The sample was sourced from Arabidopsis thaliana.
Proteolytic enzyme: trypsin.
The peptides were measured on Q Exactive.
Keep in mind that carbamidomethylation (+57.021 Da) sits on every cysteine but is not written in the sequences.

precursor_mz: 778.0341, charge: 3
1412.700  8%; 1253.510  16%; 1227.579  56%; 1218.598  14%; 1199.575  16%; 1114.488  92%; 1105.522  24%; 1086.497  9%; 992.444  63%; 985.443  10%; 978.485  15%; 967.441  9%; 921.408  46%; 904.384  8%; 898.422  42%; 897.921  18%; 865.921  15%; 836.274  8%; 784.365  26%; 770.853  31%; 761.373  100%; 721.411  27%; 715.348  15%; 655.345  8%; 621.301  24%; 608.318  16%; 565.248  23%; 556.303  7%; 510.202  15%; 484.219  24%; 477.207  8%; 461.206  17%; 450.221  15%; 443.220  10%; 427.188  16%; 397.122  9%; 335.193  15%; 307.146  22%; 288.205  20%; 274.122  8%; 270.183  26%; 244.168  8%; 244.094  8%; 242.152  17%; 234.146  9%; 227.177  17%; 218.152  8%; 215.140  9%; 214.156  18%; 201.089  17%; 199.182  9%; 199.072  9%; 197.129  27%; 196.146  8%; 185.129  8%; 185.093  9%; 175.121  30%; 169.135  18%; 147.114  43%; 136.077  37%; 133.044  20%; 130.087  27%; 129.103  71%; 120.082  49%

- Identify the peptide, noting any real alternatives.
  RSTEFYNSELIACPVDDTSK
How sure: 99%

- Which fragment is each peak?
  120.082	F immonium
129.103	y1-H2O
130.087	y1-NH3
133.044	C(cam) immonium
136.077	Y immonium
147.114	y1
169.135	internal PV-CO
185.129	internal IA
197.129	internal PV
199.182	internal LI-CO
227.177	internal LI
234.146	y2
274.122	y5-H2O++
335.193	y3
427.188	internal PVDD
450.221	y4
461.206	y8++
484.219	b8-H2O++
565.248	y5
621.301	b5
761.373	y7
784.365	b6
898.422	b7
904.384	y8-NH3
921.408	y8
967.441	b8-H2O
985.443	b8
992.444	y9
1086.497	a9
1105.522	y10
1114.488	b9
1199.575	a10
1218.598	y11
1227.579	b10

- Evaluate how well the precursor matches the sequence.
  The calculated m/z is 778.0302, so the error is +5.0 ppm.

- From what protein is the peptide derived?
  Prolyl endopeptidase (C24_LOCUS4033, A0A5S9WNP3), residues 391 to 410; it is shared, with other genes numbering 4.